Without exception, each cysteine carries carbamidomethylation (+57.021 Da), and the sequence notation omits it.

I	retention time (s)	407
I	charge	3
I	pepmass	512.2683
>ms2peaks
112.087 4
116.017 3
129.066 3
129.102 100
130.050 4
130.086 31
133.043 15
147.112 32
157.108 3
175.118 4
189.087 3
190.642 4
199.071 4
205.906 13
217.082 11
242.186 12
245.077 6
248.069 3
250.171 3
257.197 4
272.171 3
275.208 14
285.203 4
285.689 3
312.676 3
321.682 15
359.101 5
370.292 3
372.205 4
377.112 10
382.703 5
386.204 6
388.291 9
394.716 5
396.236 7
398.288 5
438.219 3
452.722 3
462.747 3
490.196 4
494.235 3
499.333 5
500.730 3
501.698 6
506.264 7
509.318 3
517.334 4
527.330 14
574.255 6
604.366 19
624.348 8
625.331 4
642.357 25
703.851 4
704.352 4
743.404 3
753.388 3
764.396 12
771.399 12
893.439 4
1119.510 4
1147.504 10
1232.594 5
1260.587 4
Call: RKLEDECSELKK
Match probability: 99%
Mods: only the fixed ones
Explained intensity: 86%
Observed mass: 1533.783 Da
Order taken from the database: R1-K2
Identified fragments: 112.087 is imm R-NH3; 129.102 is y1-H2O; 130.086 is y1-NH3; 133.043 is imm C(cam); 147.112 is y1; 189.087 is internal-SE-CO; 190.642 is b3-H2O 2+; 199.071 is internal-SE-H2O; 217.082 is internal-SE; 242.186 is internal-KL; 245.077 is internal-ED; 248.069 is internal-CS; 257.197 is y2-H2O; 275.208 is y2; 285.203 is b2; 312.676 is b5-H2O 2+; 321.682 is b5 2+; 359.101 is internal-ECS-H2O; 370.292 is a3; 377.112 is internal-ECS; 382.703 is y6 2+; 386.204 is b6 2+; 388.291 is y3; 398.288 is b3; 438.219 is y7-H2O 2+; 490.196 is internal-CSEL; 499.333 is a4; 500.730 is b8-H2O 2+; 506.264 is p-H2O 3+; 509.318 is b4-H2O; 517.334 is y4; 527.330 is b4; 574.255 is b9 2+; 604.366 is y5; 624.348 is b5-H2O; 625.331 is b5-NH3; 642.357 is b5; 743.404 is a6; 753.388 is b6-H2O; 764.396 is y6; 771.399 is b6; 893.439 is y7; 1119.510 is a9; 1147.504 is b9; 1232.594 is a10; 1260.587 is b10

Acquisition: Derived from Mus musculus. Protease for the digest: trypsin. Spectra were acquired by HCD fragmentation; the instrument was Q Exactive.